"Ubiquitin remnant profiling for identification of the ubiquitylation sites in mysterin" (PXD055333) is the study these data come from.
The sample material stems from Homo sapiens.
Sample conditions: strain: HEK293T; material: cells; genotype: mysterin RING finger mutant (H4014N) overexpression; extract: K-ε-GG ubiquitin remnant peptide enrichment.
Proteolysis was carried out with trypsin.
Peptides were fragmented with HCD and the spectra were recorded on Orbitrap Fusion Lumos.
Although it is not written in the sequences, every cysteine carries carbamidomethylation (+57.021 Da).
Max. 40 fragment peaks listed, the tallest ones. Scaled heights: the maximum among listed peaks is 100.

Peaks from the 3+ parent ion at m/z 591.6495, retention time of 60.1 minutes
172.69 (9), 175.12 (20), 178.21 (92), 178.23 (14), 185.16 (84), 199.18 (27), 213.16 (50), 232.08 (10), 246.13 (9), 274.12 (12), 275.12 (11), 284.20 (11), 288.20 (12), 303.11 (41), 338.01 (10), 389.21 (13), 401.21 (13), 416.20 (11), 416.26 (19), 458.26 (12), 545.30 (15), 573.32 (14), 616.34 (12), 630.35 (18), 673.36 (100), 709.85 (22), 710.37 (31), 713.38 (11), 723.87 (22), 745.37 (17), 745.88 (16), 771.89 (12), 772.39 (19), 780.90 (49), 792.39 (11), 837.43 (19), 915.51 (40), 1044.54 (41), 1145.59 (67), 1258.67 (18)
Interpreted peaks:
ion	m/z
y(1)	175.12
y(2)	288.20
y(3)	416.26
y(4)	545.30
y(5)	616.34
y(6)	673.36
y(7)	915.51
y(7)++	458.26
y(8)	1044.54
y(9)	1145.59
y(10)	1258.67
y(11)++	709.85
y(12)++	745.37
y(13)++	780.90
y(14)++	837.43
b(2)	213.16
b(3)	284.20
y(13)-H2O++	771.89
y(13)-NH3++	772.39
a(2)	185.16
int(AC)	232.08
int(CL-CO)	246.13
int(CL)	274.12
int(AAC)	303.11
Possible sequences:
1. VLAACLTEK[+114.0429]GAEQLR (very high, 99%)
Formula: C74H129N23O25S
Monoisotopic mass: 1771.9251 Da
Bond coverage: 14 of 14
Measured neutral mass: 1771.927 Da